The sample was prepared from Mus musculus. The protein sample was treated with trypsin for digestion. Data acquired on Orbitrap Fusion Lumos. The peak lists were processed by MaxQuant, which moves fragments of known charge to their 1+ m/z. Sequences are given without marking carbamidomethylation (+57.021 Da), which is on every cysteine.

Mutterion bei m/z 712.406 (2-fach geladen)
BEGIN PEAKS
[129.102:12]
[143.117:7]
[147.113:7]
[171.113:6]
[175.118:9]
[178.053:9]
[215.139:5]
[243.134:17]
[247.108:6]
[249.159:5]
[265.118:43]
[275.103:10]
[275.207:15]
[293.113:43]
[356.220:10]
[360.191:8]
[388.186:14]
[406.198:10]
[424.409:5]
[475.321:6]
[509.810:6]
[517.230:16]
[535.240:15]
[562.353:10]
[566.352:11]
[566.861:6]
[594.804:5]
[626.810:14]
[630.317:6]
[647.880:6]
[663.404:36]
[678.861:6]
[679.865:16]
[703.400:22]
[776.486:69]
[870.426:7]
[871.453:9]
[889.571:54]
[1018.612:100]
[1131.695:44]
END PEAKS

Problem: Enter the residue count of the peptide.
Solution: The peptide is 12 residues long.

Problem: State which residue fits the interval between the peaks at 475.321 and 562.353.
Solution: Observed difference: 87.032. Matching residue: serine (S). Residue mass: 87.032.

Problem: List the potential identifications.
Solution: EYIEIITSSIKK
Match confidence: 99%
Also possible: -

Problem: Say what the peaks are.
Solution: y9 = 1018.612, y7 = 776.486, y8 = 889.571, y10 = 1131.695, a2 = 265.118, b2 = 293.113, y6 = 663.404, precursor-18^2+ = 703.400, int IE = 243.134, b4-18 = 517.230, b4 = 535.240, y2 = 275.207, b3-18 = 388.186, y1-18 = 129.102, y10^2+ = 566.352, b3 = 406.198, int IEI = 356.220, b2-18 = 275.103, y5 = 562.353, y1 = 147.113, y4 = 475.321, b5-18 = 630.317, y9^2+ = 509.810, y11^2+ = 647.880, int IT = 215.139